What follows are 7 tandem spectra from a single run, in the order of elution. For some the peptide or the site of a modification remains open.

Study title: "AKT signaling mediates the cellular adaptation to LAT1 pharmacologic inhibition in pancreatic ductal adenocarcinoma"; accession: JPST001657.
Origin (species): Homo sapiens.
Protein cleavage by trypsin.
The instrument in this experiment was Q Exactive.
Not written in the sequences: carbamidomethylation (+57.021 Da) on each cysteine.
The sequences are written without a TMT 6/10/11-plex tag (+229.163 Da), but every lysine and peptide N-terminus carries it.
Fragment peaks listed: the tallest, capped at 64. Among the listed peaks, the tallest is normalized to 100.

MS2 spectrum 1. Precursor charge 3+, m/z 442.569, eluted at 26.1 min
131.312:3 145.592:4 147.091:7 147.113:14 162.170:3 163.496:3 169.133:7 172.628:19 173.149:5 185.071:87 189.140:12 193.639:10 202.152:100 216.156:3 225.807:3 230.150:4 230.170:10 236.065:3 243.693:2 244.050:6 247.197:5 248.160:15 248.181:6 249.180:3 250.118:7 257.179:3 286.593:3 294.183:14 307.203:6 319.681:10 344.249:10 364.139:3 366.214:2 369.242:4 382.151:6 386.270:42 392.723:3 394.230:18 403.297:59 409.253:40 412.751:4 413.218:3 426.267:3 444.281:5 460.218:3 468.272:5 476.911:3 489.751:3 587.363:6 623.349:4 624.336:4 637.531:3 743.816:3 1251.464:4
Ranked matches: unassigned

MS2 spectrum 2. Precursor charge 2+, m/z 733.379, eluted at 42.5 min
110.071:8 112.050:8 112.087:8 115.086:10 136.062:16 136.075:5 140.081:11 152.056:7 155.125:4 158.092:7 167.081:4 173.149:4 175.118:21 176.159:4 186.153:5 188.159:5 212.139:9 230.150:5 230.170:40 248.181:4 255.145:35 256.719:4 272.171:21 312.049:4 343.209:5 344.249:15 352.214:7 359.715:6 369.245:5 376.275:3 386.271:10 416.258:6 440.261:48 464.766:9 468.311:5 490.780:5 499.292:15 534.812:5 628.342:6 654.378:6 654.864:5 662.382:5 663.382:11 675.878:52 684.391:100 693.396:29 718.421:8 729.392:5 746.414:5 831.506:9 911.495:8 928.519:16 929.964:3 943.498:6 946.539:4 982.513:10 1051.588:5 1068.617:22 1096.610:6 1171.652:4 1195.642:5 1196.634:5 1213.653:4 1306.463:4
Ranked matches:
1. RVCTIS(ph)PAPR (0.80)
Peaks accounted for:
112.087: immonium R-NH3
158.092: y1-NH3
175.118: y1
230.170: tag ion
255.145: y2-NH3
272.171: y2
343.209: y3
386.271: b1
440.261: y4
464.766: b6-H3PO4++
468.311: b2-NH3
628.342: b3-NH3
684.391: p-H3PO4++
718.421: a4
729.392: b4-NH3
746.414: b4
928.519: b6-H3PO4
982.513: y9-H3PO4
1096.610: b8-H3PO4

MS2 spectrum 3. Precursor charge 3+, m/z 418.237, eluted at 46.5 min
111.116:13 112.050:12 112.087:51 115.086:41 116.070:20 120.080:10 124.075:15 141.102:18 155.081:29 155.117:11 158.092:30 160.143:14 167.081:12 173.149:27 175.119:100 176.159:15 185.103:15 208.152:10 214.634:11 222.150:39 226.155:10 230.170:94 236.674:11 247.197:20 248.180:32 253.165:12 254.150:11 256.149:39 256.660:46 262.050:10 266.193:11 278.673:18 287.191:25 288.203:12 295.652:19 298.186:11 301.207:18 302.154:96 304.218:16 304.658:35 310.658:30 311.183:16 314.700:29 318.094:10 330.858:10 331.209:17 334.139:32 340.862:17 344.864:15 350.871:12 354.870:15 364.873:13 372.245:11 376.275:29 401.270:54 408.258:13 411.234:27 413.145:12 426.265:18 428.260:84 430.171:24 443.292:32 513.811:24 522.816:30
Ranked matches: unassigned

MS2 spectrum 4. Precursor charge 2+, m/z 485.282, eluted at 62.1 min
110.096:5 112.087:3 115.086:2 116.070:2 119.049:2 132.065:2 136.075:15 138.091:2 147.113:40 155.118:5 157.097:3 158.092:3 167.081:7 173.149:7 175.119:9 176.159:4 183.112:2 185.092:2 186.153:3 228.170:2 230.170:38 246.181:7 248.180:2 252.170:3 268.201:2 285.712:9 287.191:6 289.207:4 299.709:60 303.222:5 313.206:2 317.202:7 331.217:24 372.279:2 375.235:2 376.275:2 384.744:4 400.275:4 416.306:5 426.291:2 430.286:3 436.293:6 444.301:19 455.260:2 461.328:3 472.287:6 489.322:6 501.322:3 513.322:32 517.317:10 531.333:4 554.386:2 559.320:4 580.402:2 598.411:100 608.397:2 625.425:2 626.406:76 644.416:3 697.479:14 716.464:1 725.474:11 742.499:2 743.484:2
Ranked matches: unassigned

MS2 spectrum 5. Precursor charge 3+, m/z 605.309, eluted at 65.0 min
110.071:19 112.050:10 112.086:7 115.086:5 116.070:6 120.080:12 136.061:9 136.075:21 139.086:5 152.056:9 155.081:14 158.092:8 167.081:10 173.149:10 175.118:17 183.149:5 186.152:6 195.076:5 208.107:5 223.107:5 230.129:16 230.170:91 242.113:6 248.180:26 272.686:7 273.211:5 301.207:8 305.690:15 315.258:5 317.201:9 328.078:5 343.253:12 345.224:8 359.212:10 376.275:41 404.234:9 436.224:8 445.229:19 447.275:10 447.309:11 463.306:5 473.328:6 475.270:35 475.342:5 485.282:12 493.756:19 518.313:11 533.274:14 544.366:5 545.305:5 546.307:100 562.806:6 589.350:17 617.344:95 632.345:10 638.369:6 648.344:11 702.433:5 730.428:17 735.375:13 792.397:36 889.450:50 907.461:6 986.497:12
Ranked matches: unassigned

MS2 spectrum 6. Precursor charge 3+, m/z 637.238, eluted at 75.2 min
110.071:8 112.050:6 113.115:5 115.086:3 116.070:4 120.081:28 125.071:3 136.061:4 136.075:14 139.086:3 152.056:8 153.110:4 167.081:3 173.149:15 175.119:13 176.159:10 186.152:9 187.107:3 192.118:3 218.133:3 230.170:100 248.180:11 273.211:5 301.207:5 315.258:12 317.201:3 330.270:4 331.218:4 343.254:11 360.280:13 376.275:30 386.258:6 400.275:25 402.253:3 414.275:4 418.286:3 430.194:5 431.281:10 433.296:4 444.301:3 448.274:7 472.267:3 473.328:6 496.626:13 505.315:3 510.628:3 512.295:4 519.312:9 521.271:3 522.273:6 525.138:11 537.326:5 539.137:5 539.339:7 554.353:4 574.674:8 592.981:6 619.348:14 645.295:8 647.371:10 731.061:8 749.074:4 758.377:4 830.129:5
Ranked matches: not identified

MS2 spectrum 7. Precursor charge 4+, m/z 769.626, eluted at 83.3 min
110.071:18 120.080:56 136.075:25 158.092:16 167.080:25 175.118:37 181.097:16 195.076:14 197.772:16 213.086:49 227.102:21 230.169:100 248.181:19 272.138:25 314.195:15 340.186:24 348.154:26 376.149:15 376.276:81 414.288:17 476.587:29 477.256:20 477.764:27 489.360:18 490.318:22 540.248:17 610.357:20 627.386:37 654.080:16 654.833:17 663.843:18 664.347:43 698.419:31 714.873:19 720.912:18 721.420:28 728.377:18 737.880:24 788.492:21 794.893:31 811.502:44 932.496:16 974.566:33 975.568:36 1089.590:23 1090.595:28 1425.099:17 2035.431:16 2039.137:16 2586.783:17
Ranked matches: no reliable match